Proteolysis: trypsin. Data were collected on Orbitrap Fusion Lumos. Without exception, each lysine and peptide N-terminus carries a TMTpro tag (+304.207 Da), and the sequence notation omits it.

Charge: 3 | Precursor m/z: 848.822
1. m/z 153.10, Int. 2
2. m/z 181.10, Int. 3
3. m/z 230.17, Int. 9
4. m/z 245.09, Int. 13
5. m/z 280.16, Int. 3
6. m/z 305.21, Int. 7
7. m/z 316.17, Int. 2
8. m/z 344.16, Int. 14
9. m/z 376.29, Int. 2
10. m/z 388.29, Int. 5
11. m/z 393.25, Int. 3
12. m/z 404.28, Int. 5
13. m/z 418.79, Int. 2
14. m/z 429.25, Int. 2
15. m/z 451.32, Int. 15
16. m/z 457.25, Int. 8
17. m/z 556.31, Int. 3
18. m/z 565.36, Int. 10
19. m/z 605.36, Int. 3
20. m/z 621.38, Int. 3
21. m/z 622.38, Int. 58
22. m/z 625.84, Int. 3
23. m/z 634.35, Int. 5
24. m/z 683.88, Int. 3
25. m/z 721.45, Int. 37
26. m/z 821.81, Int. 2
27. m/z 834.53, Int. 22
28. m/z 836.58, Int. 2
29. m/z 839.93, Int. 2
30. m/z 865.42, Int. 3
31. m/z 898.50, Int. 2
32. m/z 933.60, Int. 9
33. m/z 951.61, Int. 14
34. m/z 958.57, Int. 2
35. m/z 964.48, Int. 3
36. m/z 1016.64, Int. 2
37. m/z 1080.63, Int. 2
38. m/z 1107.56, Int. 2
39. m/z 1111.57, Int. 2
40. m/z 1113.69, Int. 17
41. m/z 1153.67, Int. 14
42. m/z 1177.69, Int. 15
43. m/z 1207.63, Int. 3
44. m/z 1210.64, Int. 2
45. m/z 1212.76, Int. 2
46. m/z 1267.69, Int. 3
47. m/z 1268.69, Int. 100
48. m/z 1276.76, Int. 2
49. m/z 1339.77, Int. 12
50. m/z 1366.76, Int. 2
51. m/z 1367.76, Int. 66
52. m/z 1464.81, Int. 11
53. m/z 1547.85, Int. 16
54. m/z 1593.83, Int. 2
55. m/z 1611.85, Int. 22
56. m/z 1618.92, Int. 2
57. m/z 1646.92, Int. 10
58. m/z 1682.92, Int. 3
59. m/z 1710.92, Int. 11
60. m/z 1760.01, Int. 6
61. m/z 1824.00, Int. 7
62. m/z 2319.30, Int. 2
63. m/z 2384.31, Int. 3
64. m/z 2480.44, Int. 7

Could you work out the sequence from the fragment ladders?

Precursor m/z 848.822 at 3+ works out to 2543.444 Da neutral mass.

Start at 19.018 (water plus a proton) and follow the y series from the C-terminus:
y1 451.32: +432.30 = K(+304.21)
y2 565.36: +114.04 = N
y3 622.38: +57.02 = G
y4 721.45: +99.07 = V
y5 834.53: +113.08 = L/I
y6 933.60: +99.07 = V
y7 1080.63: +147.03 = M(+15.99)
y8 1177.69: +97.06 = P
y9 1276.76: +99.07 = V
y ion 1593.83: +317.07 = a gap of unknown composition
From the final y ion to the full peptide (MH+): 950.62 = a gap of unknown composition

b series, N-terminal residue first, counted from a proton (1.007):
b1 404.28: +403.27 = V with the terminal +304.21
b2 836.58: +432.30 = K(+304.21)
b3 951.61: +115.03 = D
b5 1153.67: +202.06 = a gap that could be A + M, or C + V, or D + S
b6 1268.69: +115.02 = D
b7 1367.76: +99.07 = V
b8 1464.81: +97.05 = P
b9 1611.85: +147.04 = M(+15.99)
b10 1710.92: +99.07 = V
b11 1824.00: +113.08 = L/I

Result: VKD(202.06 Da)DVPM[+15.9949]VLVGNK, incomplete where a mass is shown. Mass does not tell L from I, so L stands for either.

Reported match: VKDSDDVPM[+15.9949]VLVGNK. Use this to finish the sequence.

202.06: SD, 202.059 by calculation
Calculated mass 2543.445 Da; observed 2543.444 Da.

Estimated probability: 99%
Matched peaks:
245.09,internal PM[+15.9949]
305.21,tag ion
344.16,internal VPM[+15.9949]
376.29,a1
404.28,b1
418.79,b2++
451.32,y1
457.25,internal PM[+15.9949]VL
556.31,internal PM[+15.9949]VLV
565.36,y2
605.36,y3-NH3
622.38,y3
625.84,b6-H2O++
721.45,y4
834.53,y5
836.58,b2
933.60,y6
951.61,b3
1016.64,y7-CH4SO
1080.63,y7
1113.69,y8-CH4SO
1153.67,b5
1177.69,y8
1212.76,y9-CH4SO
1268.69,b6
1276.76,y9
1339.77,a7
1367.76,b7
1464.81,b8
1547.85,b9-CH4SO
1593.83,y12
1611.85,b9
1646.92,b10-CH4SO
1682.92,a10
1710.92,b10
1760.01,b11-CH4SO
1824.00,b11